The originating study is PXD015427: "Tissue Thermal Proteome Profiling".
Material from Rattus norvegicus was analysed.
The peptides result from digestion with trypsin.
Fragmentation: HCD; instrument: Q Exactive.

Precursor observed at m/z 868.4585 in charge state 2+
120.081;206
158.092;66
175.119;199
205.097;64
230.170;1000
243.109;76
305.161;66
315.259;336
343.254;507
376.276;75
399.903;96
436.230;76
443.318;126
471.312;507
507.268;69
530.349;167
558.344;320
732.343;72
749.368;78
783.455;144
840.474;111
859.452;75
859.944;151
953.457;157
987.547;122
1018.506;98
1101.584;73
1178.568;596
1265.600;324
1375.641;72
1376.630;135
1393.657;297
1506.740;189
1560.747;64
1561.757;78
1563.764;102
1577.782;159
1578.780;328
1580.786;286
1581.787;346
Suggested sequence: [TMT6plex]-LQSPQGFNQAGGFR - 99%
PTMs: a TMT 6/10/11-plex tag on the N-terminus
Chemical formula: C74[13C]4H119N22[15N]O22
Precursor mass error: +1.1 ppm
Matched intensity: 77%
Backbone bonds with an ion: 10 of 13
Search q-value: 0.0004
Neutral mass: 1734.902 Da
Order not fixed by the main ion series: P4-Q5, G11-F13
Ion assignments:
imm. F: 120.08
y_1-17: 158.09
y_1: 175.12
int GF: 205.10
whole tag: 230.17
int NQ: 243.11
y_2-17: 305.16
a_1: 315.26
b_1: 343.25
y_4: 436.23
a_2: 443.32
b_2: 471.31
y_5: 507.27
a_3: 530.35
b_3: 558.34
y_7-17: 732.34
y_7: 749.37
b_5: 783.46
b_6: 840.47
precursor-18^2+: 859.45
precursor-17^2+: 859.94
y_9: 953.46
b_7: 987.55
b_8: 1101.58
y_11: 1178.57
y_12: 1265.60
y_13-18: 1375.64
y_13-17: 1376.63
y_13: 1393.66